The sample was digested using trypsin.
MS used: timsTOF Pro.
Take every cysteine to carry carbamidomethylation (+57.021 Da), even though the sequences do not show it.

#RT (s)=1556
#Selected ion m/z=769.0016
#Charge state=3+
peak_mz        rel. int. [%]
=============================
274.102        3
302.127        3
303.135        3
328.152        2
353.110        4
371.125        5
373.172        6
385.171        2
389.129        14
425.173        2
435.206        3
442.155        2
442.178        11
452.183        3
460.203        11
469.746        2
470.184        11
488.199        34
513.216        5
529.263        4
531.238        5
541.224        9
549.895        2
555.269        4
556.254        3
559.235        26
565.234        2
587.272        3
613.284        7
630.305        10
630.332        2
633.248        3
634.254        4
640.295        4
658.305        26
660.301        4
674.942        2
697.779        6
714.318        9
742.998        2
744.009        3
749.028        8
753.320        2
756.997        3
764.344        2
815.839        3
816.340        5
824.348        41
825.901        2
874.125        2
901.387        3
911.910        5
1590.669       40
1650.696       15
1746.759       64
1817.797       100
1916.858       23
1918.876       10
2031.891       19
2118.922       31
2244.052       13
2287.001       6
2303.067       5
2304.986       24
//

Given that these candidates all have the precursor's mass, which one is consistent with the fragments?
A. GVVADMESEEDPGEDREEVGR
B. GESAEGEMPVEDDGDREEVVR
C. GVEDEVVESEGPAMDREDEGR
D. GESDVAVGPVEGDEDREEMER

Result: D, GESDVAVGPVEGDEDREEMER. Number of matched b and y ions: 0 for A, 3 for B, 1 for C and 15 for D.

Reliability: very high
Assignments: y16 1817.797 | y15 1746.759 | y14(2+) 824.348 | y13 1590.669 | b5 488.199 | y19 2118.922 | b7 658.305 | b6 559.235 | prec 2304.986 | y17 1916.858 | y18 2031.891 | b4 389.129 | a5 460.203 | b5-18 470.184 | a7 630.305 | b6-18 541.224 | int SDVA 373.172 | y11(2+) 697.779 | y14-17(2+) 13C 816.340 | b4-18 371.125 | a6 531.238 | b7-18 640.295 | y10(2+) 633.248 | b3 274.102 | y3 435.206 | y14-17(2+) 815.839